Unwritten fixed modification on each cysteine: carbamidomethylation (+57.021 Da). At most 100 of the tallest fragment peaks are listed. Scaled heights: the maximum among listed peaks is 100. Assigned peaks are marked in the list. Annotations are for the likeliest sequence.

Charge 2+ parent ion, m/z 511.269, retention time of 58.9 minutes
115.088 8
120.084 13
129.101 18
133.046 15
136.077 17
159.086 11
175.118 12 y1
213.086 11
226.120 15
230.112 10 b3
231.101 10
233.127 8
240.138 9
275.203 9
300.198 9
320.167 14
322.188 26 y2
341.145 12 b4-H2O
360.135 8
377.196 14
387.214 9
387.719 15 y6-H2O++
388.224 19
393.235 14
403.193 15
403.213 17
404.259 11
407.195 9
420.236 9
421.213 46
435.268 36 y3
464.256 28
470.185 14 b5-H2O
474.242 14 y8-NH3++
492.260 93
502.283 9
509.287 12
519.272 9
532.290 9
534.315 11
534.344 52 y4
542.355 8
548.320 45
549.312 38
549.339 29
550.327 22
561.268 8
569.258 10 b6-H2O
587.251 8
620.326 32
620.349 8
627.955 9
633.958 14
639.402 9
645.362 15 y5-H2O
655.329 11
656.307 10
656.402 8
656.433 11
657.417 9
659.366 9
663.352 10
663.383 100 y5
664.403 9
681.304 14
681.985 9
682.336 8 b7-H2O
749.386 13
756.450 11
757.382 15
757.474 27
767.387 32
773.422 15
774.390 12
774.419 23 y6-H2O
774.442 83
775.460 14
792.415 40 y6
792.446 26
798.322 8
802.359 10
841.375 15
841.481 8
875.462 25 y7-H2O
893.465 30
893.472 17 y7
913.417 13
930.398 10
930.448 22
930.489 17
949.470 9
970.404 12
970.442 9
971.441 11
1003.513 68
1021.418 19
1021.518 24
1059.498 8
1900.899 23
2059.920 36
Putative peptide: GATEEVIFR (99%)
Molecular formula: C45H72N12O15; Intensity explained: 23%; Backbone bonds with an ion: 7 of 8; Source protein: Carboxylic ester hydrolase (D915_001711, A0A4E0RPG5); Protein positions: 40-48; Precursor neutral mass: 1020.523 Da

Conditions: Source organism: Fasciola hepatica. The study characterises the protein cargo of extracellular vesicles released in vitro by adult Fasciola hepatica and isolated by a gravity flow dialysis method, comparing it with vesicles from differential centrifugation, and tests their immunomodulatory effects on murine dendritic cells. The deposited data are a shotgun proteomics identification of the gravity-flow vesicles. Extracellular vesicles from 5 h adult worm excretory-secretory culture, concentrated by gravity flow dialysis (1000 kDa) and 0.2 µm filtered; in-solution trypsin digestion, C18 stage tip, nanoLC-ESI-MS/MS on Orbitrap Fusion, Mascot/Scaffold search. Sample conditions: material: extracellular vesicles from excretory-secretory products; time: adult stage, 5 h culture; extract: gravity flow dialysis isolation. For digestion, trypsin was used.